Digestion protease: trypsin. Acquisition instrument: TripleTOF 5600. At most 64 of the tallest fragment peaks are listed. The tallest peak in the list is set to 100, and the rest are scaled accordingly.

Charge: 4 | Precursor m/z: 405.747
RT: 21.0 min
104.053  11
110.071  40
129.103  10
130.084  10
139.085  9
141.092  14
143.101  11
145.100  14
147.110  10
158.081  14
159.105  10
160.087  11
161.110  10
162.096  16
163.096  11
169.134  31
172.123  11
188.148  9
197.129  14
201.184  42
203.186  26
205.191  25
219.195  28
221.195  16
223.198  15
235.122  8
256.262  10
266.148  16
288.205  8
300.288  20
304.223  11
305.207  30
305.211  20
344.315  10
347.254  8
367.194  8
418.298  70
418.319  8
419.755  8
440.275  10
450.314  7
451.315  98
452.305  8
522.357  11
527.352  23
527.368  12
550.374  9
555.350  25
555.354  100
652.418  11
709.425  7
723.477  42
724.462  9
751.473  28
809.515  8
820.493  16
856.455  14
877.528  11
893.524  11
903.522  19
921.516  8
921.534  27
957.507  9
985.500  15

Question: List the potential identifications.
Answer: {"[iTRAQ8plex]-IHPVSTMVK[iTRAQ8plex]": "very high, 99%"}

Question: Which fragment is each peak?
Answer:
* 104.053 = imm(M)
* 110.071 = imm(H)
* 305.211 = whole tag
* 418.298 = b1
* 419.755 = b5^2
* 451.315 = y1
* 527.368 = a2
* 555.354 = b2
* 652.418 = b3
* 723.477 = a4
* 751.473 = b4
* 820.493 = b5-18
* 921.534 = b6-18

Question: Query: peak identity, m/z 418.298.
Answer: What appears at m/z 418.298 is b1, namely the first residue (I), charge 1+.

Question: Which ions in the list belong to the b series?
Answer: b1, b2, b3, b4 and b5.